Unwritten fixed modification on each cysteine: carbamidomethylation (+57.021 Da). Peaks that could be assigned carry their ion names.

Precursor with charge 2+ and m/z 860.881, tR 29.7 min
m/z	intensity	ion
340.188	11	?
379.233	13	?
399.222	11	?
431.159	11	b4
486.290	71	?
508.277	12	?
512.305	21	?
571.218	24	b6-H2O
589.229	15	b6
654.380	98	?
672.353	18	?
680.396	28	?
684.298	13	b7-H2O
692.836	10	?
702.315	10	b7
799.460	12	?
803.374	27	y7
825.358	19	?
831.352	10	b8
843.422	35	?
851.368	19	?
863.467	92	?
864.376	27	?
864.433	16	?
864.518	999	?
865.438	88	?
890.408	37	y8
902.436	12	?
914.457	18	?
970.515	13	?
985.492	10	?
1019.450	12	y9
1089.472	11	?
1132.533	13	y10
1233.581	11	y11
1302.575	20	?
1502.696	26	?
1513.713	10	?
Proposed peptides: {"(+26)-AGEM(ox)GTLESPDDESIK": "35%", "something else": "65%"}
Observed mass: 1719.747 Da

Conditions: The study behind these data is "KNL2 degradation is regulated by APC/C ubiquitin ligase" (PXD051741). The sample originates from Arabidopsis thaliana. Experimental condition: extract: IgG bead affinity purification, in-gel tryptic digest. The sample was digested using trypsin. MS/MS acquired on maXis.